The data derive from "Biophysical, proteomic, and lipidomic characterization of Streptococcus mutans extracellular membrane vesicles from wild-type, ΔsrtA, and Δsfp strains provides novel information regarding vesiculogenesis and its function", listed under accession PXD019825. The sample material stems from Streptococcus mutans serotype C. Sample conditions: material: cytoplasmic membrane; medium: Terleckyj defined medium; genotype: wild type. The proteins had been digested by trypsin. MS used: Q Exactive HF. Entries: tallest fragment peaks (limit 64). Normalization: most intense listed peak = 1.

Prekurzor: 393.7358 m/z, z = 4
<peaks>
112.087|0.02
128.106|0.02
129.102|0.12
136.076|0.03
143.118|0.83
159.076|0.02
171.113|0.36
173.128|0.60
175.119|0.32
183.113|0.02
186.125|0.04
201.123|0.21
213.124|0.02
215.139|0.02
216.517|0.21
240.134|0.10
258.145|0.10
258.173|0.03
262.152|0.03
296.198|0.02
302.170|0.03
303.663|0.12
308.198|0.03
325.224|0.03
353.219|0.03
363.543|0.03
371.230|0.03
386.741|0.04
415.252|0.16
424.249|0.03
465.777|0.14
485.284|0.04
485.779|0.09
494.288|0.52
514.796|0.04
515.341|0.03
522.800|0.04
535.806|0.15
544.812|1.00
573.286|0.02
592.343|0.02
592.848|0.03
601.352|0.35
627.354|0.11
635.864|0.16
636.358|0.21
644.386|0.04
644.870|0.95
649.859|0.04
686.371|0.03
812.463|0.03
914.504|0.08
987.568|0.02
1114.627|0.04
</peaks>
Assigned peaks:
175.119  y1
515.341  y4
258.173  y4^2
644.386  y5
386.741  y6^2
415.252  y7^2
465.777  y8^2
987.568  y9
494.288  y9^2
544.812  y10^2
363.543  y10^3
601.352  y11^2
644.870  y12^2
171.113  b2
371.230  b4
627.354  y5-NH3
485.284  y9-H2O^2
485.779  y9-NH3^2
535.806  y10-H2O^2
592.343  y11-H2O^2
635.864  y12-H2O^2
636.358  y12-NH3^2
353.219  b4-H2O
143.118  a2
159.076  internal TG
173.128  internal LS-CO
183.113  internal LS-H2O
186.125  internal GK
201.123  internal LS
215.139  internal LT
240.134  internal KE-H2O
258.145  internal KE
302.170  internal SLT
112.087  immonium R-NH3
592.848  y11-H2O^2 iso1
Peptide matches: {"LGLSLTGTGKELARR": "99%"}
PTMs: none; Theoretical neutral mass: 1570.9155 Da; Error: -0.9 ppm; Share of listed intensity explained: 88%; Bonds covered: 11 of 14; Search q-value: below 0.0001; Organism: Streptococcus mutans; Residues whose order the peaks leave open: L1-G2, L12-R14